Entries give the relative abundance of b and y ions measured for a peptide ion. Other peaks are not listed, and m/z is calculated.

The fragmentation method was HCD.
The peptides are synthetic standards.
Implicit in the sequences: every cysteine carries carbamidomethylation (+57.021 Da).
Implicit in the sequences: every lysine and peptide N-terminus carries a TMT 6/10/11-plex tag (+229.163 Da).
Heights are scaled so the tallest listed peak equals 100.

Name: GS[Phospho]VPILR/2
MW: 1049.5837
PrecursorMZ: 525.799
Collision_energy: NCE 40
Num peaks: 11
175.119 100 y1
287.192 13 b1
288.203 10 y2
401.287 2 y3
454.190 10 b2
498.340 38 y4
553.258 9 b3
597.408 17 y5
763.395 9 b5
764.407 2 y6
876.479 2 b6

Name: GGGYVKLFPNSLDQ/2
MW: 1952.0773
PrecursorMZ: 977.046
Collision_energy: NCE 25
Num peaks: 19
262.103 1 y2
287.192 2 b1
401.235 1 b3
564.298 2 b4
567.358 6 b7^2+
640.892 29 b8^2+
663.366 5 b5
673.315 27 y6
689.418 2 b9^2+
746.440 10 b10^2+
789.956 13 b11^2+
820.384 9 y7
846.498 25 b12^2+
904.011 100 b13^2+
933.468 1 y8
1020.624 6 b6
1133.708 9 b7
1280.777 18 b8
1290.725 3 y9

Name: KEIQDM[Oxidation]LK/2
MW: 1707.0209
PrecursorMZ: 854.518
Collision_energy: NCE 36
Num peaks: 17
376.276 45 y1
489.360 15 y2
536.824 18 b5^2+
587.428 27 b1
610.341 3 b6^2+
636.395 18 y3
666.883 3 b7^2+
716.471 30 b2
751.422 4 y4
829.555 21 b3
879.481 7 y5
957.613 14 b4
992.565 4 y6
1072.640 100 b5
1121.607 7 y7
1219.676 6 b6
1332.760 6 b7

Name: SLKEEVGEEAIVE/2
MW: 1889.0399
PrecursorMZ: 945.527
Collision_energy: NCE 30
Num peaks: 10
247.129 5 y2
572.853 5 b6^2+
601.363 2 b7^2+
665.885 9 b8^2+
730.406 32 b9^2+
765.924 100 b10^2+
822.466 86 b11^2+
872.001 34 b12^2+
1045.629 1 b5
1144.698 1 b6

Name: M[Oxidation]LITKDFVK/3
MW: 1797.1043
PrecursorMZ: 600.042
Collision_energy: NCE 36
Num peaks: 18
376.276 54 y1
377.206 20 b1
475.344 21 y2
490.290 8 b2
531.343 5 b5^2+
547.852 51 y5^2+
588.857 33 b6^2+
598.376 46 y6^2+
603.374 12 b3
622.413 100 y3
654.918 40 y7^2+
662.391 7 b7^2+
704.421 3 b4
711.460 66 y8^2+
737.440 29 y4
1094.697 4 y5
1195.745 8 y6
1308.829 2 y7

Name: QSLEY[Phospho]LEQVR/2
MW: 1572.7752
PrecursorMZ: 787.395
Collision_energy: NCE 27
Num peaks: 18
175.119 100 y1
274.187 40 y2
358.229 96 b1
402.246 60 y3
445.261 39 b2
531.289 11 y4
558.345 29 b3
644.373 11 y5
687.387 38 b4
887.402 35 y6
930.417 21 b5
1016.445 21 y7
1043.501 23 b6
1129.529 21 y8
1172.544 52 b7
1216.561 70 y9
1300.602 23 b8
1399.671 40 b9

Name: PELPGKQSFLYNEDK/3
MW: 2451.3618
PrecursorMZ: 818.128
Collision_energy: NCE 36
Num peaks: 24
376.276 100 y1
456.266 86 b2
491.303 21 y2
540.845 12 b6^2+
569.350 56 b3
604.874 15 b7^2+
620.345 16 y3
648.390 21 b8^2+
721.924 37 b9^2+
734.388 28 y4
778.466 27 b10^2+
859.998 12 b11^2+
893.991 4 y11^2+
897.452 35 y5
917.019 9 b12^2+
942.517 76 y12^2+
981.540 9 b13^2+
999.059 19 y13^2+
1010.536 19 y6
1039.054 29 b14^2+
1063.580 7 y14^2+
1157.604 11 y7
1244.636 15 y8
1372.695 6 y9

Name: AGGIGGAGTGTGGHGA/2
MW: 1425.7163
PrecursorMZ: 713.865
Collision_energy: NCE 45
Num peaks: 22
147.076 2 y2
284.135 83 y3
301.207 49 b1
329.151 1 y8^2+
341.157 12 y4
358.229 30 b2
398.178 14 y5
415.250 100 b3
499.226 5 y6
528.334 58 b4
556.247 5 y7
585.356 47 b5
642.377 88 b6
657.295 2 y8
713.414 50 b7
770.436 39 b8
871.484 16 b9
899.397 1 y12
928.505 14 b10
1029.553 7 b11
1086.574 13 b12
1143.596 10 b13

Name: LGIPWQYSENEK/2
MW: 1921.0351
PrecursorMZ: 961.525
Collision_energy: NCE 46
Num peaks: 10
343.254 40 b1
376.276 13 y1
400.276 100 b2
505.318 5 y2
513.360 20 b3
619.361 5 y3
748.404 2 y4
796.492 2 b5
835.436 4 y5
998.499 3 y6